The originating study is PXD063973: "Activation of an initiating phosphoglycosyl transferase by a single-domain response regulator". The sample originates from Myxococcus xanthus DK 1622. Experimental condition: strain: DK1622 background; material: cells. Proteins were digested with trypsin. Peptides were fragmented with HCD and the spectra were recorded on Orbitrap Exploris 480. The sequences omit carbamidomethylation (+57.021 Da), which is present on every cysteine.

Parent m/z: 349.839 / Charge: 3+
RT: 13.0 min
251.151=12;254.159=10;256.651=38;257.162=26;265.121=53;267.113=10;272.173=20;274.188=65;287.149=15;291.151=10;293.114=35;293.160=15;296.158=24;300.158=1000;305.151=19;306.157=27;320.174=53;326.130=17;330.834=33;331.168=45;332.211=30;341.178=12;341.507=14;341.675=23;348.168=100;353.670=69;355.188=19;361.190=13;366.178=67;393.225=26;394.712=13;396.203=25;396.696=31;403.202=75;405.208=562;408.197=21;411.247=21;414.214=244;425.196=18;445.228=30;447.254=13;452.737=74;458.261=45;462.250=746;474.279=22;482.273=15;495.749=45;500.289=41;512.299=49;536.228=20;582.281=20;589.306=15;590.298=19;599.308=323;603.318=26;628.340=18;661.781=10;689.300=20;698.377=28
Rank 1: GYEVHGMVR (near certain)
Cleavages seen: 6 of 8; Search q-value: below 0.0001; Observed mass: 1046.495 Da
Ion assignments:
mz,ion
257.162,y2-NH3
274.188,y2
293.114,int(YE)
300.158,y5++
326.130,int(HGM)
330.834,y8+++
341.178,y6-NH3++
348.168,int(EVH-H2O)
366.178,int(EVH)
405.208,y7-H2O++
414.214,y7++
425.196,int(VHGM)
445.228,y4-NH3
462.250,y4
495.749,y8++
582.281,y5-NH3
599.308,y5
698.377,y6